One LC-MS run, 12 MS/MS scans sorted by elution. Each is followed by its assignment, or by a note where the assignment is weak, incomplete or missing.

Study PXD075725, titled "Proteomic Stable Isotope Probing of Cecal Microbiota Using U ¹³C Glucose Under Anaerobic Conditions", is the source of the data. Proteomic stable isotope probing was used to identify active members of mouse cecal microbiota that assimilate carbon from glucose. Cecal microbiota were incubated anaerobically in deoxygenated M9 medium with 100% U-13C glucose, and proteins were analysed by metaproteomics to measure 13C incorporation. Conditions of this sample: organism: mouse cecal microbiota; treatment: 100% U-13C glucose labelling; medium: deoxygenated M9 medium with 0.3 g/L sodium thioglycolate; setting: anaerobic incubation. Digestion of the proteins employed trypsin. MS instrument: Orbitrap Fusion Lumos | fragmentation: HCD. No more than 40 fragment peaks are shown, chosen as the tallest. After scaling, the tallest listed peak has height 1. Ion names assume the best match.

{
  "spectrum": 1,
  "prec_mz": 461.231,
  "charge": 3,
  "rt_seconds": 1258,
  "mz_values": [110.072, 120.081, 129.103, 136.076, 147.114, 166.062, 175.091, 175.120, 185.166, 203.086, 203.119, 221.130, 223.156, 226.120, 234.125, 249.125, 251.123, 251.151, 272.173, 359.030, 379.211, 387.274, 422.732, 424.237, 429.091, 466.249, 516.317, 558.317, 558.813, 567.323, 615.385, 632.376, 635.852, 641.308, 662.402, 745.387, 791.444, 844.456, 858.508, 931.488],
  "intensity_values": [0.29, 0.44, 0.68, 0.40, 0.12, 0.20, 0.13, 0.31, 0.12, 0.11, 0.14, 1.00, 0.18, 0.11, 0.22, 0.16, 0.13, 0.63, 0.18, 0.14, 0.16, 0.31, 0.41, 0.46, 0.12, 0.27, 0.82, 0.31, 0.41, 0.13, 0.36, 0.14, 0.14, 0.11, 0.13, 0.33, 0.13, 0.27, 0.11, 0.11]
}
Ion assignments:
147.11 y1 +K
632.38 y5
844.46 y7 +PD
422.73 y7 2+
931.49 y8 +S
466.25 y8 2+
249.13 b2 +TF
129.10 y1-H2O
221.13 a2
120.08 Imm-F
Likeliest peptide: TFMASPDTIDRK
Certainty: good
Modifications: none; Share of listed intensity explained: 33%

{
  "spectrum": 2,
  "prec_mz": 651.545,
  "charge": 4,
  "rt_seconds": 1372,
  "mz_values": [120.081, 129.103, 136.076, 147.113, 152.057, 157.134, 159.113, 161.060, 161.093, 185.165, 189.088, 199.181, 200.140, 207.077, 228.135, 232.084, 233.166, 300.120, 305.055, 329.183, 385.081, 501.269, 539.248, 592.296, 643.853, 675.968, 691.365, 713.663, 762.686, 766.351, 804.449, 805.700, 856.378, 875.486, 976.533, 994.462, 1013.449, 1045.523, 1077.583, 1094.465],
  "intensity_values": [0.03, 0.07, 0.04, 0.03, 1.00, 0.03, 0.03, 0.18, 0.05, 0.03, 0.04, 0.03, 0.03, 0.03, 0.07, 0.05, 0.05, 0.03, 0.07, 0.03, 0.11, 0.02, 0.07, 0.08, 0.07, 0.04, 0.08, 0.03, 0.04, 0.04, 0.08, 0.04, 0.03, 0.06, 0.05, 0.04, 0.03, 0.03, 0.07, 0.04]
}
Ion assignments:
856.38 y15 2+
1013.45 y17 2+ +WQ
675.97 y17 3+
713.66 y18 3+ +L
762.69 y19 3+ +F
805.70 y20 3+ +E
189.09 b2 +TS
300.12 b3-H2O
161.09 a2
120.08 Imm-F
Likeliest peptide: TSEFLWQEGHC[Carbamidomethyl]AHATAEESEKR
Certainty: tentative

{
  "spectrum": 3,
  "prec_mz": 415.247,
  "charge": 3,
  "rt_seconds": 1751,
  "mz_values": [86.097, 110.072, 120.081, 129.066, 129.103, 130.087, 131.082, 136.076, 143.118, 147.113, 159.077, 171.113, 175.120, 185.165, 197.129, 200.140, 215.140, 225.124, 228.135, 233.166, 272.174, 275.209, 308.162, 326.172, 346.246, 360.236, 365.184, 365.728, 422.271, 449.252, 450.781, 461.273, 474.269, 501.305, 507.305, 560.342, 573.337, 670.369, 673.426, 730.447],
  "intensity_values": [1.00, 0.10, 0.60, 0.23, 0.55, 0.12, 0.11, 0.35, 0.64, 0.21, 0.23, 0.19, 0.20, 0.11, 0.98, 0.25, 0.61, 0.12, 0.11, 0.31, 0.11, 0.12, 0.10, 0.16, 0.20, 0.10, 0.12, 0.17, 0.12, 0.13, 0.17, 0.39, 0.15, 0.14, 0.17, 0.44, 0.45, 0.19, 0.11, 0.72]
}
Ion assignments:
147.11 y1 +K
275.21 y2 +K
346.25 y3 +A
461.27 y4 +D
560.34 y5 +V
673.43 y6 +L
730.45 y7 +G
365.73 y7 2+
422.27 y8 2+ +L
450.78 y9 2+ +G
501.31 y10 2+ +T
129.10 y1-H2O
130.09 y1-NH3
225.12 b2-H2O
326.17 b3-H2O
215.14 a2
131.08 int(TG-CO)
143.12 int(GL-CO)
159.08 int(TG)
171.11 int(GL)
200.14 int(AK)
228.14 int(GLG)
86.10 Imm-L/I
Likeliest peptide: EITGLGLVDAKK
Certainty: firm
Modifications: none; Share of listed intensity explained: 61%

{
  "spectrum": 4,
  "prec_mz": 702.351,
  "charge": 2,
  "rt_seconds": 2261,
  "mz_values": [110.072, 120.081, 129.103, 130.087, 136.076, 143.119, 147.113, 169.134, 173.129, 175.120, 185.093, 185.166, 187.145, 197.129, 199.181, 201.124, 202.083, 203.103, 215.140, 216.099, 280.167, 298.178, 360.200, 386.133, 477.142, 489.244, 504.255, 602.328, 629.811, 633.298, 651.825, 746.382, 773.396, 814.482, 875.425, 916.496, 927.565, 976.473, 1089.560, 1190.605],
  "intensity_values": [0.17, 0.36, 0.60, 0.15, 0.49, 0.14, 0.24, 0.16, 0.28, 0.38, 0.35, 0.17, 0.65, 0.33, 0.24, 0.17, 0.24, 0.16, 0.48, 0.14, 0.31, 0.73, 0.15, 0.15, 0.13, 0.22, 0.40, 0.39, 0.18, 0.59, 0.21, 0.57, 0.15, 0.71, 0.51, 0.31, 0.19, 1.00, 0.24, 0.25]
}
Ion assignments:
175.12 y1 +R
360.20 y3 +QG
489.24 y4 +E
602.33 y5 +L
814.48 y7 +IV
927.57 y8 +I
202.08 b2 +NS
477.14 b4 +DC[Carbamidomethyl]
Likeliest peptide: NSDC[Carbamidomethyl]IIVLEQGR
Certainty: firm
Modifications: carbamidomethylation on C4; Share of listed intensity explained: 18%

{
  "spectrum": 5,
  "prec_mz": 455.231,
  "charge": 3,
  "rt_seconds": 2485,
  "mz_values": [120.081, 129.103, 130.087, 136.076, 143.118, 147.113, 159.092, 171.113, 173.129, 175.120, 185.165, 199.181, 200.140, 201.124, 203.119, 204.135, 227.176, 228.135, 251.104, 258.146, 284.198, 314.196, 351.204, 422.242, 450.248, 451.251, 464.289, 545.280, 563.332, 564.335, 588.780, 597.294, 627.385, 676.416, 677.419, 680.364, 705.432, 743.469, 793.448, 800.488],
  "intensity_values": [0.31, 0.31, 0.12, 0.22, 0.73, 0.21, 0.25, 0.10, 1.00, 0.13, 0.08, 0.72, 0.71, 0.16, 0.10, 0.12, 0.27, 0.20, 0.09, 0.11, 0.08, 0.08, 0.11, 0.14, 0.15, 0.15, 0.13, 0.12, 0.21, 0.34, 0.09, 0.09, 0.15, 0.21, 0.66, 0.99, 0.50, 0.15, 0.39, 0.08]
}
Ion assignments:
147.11 y1 +K
204.14 y2 +G
597.29 y9 2+
171.11 b2 +GI
129.10 y1-H2O
130.09 y1-NH3
588.78 y9-NH3 2+
143.12 a2
120.08 Imm-F
136.08 Imm-Y
159.09 Imm-W
Likeliest peptide: GIWFNHEYLGK
Certainty: good
Modifications: none; Share of listed intensity explained: 24%

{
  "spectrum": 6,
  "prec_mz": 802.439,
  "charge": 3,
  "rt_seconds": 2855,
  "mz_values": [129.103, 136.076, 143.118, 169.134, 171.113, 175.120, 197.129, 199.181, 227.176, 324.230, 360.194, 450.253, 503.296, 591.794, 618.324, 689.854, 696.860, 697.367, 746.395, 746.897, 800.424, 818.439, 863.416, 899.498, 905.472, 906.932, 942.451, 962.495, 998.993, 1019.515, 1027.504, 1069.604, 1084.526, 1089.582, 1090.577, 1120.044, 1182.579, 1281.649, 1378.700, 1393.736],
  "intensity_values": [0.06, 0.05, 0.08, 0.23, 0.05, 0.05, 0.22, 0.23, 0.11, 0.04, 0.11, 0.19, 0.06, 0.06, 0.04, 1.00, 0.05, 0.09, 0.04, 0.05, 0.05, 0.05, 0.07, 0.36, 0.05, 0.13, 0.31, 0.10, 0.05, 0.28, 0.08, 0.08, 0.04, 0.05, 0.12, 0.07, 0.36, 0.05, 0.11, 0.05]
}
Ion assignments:
899.50 y7
450.25 y7 2+
1069.60 y9 +GI
227.18 b2 +II
1393.74 b14
697.37 b14 2+
129.10 y1-H2O
199.18 a2
Likeliest peptide: IIDENGGKLPDAIGIPEEQLRK
Certainty: tentative
Likely interfering peptide: ILPVYGGSSIDSQIR (2+, m/z 802.94): y1 175.12, b3 324.23, y4 503.30, y5 618.32, y7 818.44, y8 905.47, y9 962.50, y10 1019.52, y11 1182.58, y12 1281.65, y13 1378.70

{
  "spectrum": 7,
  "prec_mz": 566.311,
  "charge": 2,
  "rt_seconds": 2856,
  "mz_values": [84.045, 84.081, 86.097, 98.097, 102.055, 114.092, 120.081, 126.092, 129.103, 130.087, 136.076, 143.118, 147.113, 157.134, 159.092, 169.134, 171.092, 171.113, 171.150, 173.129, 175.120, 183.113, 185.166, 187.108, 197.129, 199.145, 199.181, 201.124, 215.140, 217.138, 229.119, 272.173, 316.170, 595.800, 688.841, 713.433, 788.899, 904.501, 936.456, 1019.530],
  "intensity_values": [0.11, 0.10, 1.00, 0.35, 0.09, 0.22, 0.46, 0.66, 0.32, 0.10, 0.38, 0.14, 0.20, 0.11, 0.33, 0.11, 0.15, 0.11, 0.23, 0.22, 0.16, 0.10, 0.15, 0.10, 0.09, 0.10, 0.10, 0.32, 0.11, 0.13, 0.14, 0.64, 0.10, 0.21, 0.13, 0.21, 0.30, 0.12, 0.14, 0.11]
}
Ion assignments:
175.12 y1 +R
272.17 y2 +P
171.11 b2 +IG
143.12 a2
86.10 Imm-L/I
120.08 Imm-F
Likeliest peptide: IGLNTFVDPR
Certainty: good
Modifications: none; Share of listed intensity explained: 29%

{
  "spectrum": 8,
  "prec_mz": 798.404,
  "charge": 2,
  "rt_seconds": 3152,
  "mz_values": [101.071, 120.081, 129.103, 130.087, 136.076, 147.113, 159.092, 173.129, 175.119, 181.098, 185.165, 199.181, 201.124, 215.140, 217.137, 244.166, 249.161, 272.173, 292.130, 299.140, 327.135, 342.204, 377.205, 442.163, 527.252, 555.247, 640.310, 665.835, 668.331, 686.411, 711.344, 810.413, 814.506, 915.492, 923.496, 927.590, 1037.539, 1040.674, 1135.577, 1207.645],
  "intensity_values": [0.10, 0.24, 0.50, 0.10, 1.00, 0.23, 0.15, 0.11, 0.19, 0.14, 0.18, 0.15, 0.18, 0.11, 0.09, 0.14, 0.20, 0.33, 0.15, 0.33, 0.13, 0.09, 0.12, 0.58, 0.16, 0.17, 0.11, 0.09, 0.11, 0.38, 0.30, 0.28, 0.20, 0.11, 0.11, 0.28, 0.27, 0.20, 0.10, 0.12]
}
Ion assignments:
175.12 y1 +R
640.31 y6
711.34 y7 +A
810.41 y8 +V
923.50 y9 +L
1037.54 y10 +N
1207.65 y12 +GI
120.08 Imm-F
Likeliest peptide: GTTEGINLVASSFGSR
Certainty: good
Modifications: none; Share of listed intensity explained: 19%

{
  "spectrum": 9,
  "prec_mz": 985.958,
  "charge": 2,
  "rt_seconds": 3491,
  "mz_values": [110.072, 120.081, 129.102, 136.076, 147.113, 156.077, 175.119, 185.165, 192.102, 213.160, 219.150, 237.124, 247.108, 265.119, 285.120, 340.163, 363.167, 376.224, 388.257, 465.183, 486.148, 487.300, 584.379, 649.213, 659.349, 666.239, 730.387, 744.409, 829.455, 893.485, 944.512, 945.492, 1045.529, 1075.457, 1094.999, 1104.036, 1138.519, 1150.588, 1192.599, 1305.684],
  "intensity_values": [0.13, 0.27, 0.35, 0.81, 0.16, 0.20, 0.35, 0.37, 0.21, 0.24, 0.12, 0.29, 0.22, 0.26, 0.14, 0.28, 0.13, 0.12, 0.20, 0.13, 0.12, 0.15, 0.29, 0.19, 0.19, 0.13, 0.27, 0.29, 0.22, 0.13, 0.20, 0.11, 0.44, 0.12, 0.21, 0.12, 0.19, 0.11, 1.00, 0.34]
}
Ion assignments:
175.12 y1 +R
487.30 y4 +NVV
659.35 y6 +GD
730.39 y7 +A
829.46 y8 +V
1045.53 y10 +TD
1192.60 y11 +F
1305.68 y12 +I
666.24 b6
486.15 b5-NH3
649.21 b6-NH3
120.08 Imm-F
136.08 Imm-Y
Likeliest peptide: GSEDNYIFTDVAGDNVVR
Certainty: good
Modifications: none; Share of listed intensity explained: 46%

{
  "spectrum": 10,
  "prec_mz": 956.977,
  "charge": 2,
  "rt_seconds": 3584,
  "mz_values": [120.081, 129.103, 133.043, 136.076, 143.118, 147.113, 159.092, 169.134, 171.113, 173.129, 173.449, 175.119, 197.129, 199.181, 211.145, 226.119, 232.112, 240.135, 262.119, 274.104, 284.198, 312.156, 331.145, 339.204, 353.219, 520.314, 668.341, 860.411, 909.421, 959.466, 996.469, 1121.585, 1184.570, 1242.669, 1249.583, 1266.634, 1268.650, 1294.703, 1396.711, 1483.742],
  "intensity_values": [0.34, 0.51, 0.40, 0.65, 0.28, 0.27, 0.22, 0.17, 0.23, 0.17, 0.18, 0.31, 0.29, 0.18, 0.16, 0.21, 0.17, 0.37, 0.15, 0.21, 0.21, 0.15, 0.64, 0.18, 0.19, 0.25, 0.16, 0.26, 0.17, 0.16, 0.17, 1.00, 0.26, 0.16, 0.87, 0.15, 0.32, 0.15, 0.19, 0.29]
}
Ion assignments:
147.11 y1 +K
1121.59 y10
1268.65 y11 +F
1396.71 y13 +GA
1483.74 y14 +S
171.11 b2 +VA
331.15 b3 +C[Carbamidomethyl]
129.10 y1-H2O
143.12 a2
120.08 Imm-F
133.04 Imm-C(cam)
Likeliest peptide: VAC[Carbamidomethyl]VSGAFPSSQSFLEVK
Certainty: good
Modifications: carbamidomethylation on C3; Share of listed intensity explained: 39%

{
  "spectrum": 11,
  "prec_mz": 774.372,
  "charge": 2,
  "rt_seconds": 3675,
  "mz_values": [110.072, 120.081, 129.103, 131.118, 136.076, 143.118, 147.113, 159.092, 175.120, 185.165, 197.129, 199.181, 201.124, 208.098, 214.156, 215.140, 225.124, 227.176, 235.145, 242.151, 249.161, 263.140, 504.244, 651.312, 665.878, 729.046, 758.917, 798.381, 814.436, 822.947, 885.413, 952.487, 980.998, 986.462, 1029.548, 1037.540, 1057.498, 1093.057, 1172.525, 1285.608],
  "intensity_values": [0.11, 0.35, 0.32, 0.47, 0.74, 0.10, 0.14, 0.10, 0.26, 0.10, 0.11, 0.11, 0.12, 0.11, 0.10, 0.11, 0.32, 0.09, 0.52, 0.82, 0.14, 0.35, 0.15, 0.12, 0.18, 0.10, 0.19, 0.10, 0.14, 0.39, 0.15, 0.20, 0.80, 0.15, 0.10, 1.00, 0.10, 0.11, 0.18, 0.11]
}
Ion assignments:
147.11 y1 +K
504.24 y5
651.31 y6 +F
798.38 y7 +F
885.41 y8 +S
986.46 y9 +T
1057.50 y10 +A
1172.53 y11 +D
1285.61 y12 +I
263.14 b2 +VY
129.10 y1-H2O
235.15 a2
120.08 Imm-F
136.08 Imm-Y
Likeliest peptide: VYIDATSFFGGNEK
Certainty: firm
Modifications: none; Share of listed intensity explained: 35%

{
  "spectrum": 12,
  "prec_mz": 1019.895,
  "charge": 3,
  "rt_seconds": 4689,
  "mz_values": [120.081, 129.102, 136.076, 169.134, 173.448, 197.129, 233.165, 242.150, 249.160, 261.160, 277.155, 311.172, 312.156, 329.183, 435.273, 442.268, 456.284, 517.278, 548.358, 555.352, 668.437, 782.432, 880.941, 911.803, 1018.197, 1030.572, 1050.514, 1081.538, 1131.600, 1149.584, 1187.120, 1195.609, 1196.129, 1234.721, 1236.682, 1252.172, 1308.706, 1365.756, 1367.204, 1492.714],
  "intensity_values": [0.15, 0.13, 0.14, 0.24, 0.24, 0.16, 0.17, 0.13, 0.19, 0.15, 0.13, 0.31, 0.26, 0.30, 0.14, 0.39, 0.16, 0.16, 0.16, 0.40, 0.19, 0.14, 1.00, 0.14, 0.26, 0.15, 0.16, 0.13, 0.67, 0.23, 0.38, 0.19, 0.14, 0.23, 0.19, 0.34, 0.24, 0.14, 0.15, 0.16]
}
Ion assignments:
1131.60 y19 2+
1252.17 y21 2+ +IQ
1308.71 y22 2+ +L
329.18 b3 +VTQ
442.27 b4 +L
555.35 b5 +L
668.44 b6 +I
129.10 y1-H2O
1187.12 y20-NH3 2+
311.17 b3-H2O
312.16 b3-NH3
169.13 int(PV-CO)
197.13 int(PV)
233.17 int(LF-CO)
242.15 int(QL)
261.16 int(LF)
456.28 int(TQLL)
517.28 int(PQYK)
120.08 Imm-F
136.08 Imm-Y
Likeliest peptide: VTQLLIQPQYKPMPVEQQVLELFTSK
Certainty: tentative